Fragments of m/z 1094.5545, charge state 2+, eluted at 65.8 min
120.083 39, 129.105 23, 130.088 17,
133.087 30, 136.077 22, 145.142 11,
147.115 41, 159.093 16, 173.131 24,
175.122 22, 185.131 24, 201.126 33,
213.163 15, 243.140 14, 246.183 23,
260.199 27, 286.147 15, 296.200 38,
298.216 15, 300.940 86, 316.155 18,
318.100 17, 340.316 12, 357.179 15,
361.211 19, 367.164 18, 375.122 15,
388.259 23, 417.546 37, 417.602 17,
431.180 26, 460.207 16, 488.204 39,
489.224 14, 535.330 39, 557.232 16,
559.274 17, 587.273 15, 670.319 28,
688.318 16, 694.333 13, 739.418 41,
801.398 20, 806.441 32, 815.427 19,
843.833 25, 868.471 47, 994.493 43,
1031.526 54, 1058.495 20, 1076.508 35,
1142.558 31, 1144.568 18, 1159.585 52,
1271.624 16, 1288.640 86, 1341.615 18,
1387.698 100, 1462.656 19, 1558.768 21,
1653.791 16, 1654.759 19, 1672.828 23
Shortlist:
- LSIN[+0.9840]SDGIVEQYEGFFQLK (probable)
PTMs: deamidation on N4; Share of listed intensity explained: 57%; Bonds covered: 13 of 18; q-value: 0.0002; Observed mass: 2187.094 Da; Residues the ladder does not order: L1-S2, I3-S5, D6-G7, G14-F15
Ions assigned: y11 1387.70, y10 1288.64, y8 1031.53, y9 1159.59, y7 868.47, y17++ 994.49, y6 739.42, y1 147.12, y4 535.33, imm F 120.08, b3-H2O 296.20, b2 201.13, y9-NH3 1142.56, b7-H2O 670.32, y2 260.20, int IN[+0.9840]SD 431.18, a2 173.13, y3 388.26, y14 1672.83, y1-H2O 129.11, imm Y 136.08, b8 801.40, int SIN[+0.9840] 316.16, y1-NH3 130.09, b7 688.32, b15 1653.79, y10-NH3 1271.62, int VEQ 357.18, int IV 213.16

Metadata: Sample details: material: bacterial cells; medium: meat simulation medium; time: exponential growth phase. Proteolytic enzyme: trypsin. Spectra were recorded on Q Exactive HF-X using HCD fragmentation.